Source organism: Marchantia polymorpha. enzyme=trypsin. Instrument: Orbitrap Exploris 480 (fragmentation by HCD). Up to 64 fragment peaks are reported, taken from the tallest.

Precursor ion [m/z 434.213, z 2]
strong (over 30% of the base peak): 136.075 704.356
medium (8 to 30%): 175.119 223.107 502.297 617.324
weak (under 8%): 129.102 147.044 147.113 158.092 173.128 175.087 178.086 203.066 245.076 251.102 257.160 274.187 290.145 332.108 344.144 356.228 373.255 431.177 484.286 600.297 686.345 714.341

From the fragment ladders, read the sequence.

The neutral mass is 866.411 Da for the 2+ precursor at m/z 434.213.

From a start of water plus a proton (19.018), the y ions read from the C-terminal end:
y1 175.119: +156.101 = R
y2 274.187: +99.068 = V
y3 373.255: +99.068 = V
y4 502.297: +129.042 = E
y5 617.324: +115.027 = D
y6 704.356: +87.032 = S
Last y ion to MH+: 163.06 = Y

The assignment is YSDEVVR, and calculation gives its mass as 866.413 Da.

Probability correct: 0.99
Fragment annotation:
Y immonium	136.075
y1-17	158.092
y1	175.119
internal SD	203.066
a2	223.107
internal DE	245.076
b2	251.102
y2-17	257.160
y2	274.187
internal SDE	332.108
internal DEV	344.144
y3-17	356.228
y3	373.255
internal SDEV	431.177
y4-18	484.286
y4	502.297
y5-17	600.297
y5	617.324
y6-18	686.345
y6	704.356